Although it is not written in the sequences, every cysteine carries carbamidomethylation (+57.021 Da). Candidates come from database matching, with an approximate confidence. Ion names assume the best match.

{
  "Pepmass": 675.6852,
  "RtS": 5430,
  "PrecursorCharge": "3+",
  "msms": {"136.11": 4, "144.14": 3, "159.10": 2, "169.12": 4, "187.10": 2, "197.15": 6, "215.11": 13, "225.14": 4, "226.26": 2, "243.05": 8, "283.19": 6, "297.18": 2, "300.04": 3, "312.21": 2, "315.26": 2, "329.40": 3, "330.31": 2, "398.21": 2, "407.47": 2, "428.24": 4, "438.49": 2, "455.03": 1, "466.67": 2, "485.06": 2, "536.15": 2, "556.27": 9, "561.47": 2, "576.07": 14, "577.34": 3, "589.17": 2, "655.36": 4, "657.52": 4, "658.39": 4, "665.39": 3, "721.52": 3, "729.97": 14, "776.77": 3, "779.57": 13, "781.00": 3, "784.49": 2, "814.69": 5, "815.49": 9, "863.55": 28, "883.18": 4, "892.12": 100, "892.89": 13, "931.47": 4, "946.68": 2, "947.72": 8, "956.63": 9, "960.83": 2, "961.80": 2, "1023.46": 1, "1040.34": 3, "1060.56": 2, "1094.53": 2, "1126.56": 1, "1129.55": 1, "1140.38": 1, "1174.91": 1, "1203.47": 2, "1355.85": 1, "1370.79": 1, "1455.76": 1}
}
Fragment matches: {"y4": 428.24, "y5 +Q": 556.27, "y6 +V": 655.36, "y7 +E": 784.49, "y8 +F": 931.47, "y9 +E": 1060.56, "y11²⁺ +RL": 665.39, "y12²⁺ +E": 729.97, "y13²⁺ +V": 779.57, "y15²⁺ +PA": 863.55, "y15³⁺": 576.07, "y16²⁺ +G": 892.12, "y17²⁺ +E": 956.63, "b2 +(+42.01)-AE": 243.05, "b3 +G": 300.04, "b10": 1094.53, "y3-NH3": 312.21, "b2-H2O": 225.14, "a2": 215.11}
Ranked matches:
  (+42.01)-AEGPAVERLEFEVQVGPR (0.80)

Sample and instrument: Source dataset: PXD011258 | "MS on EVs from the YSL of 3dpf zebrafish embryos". The sample was taken from Danio rerio. The sample: material: extracellular vesicles. Proteins were digested with trypsin. Fragment spectra were generated by HCD and measured on LTQ Orbitrap. Fragment m/z values are accurate only to about 0.5.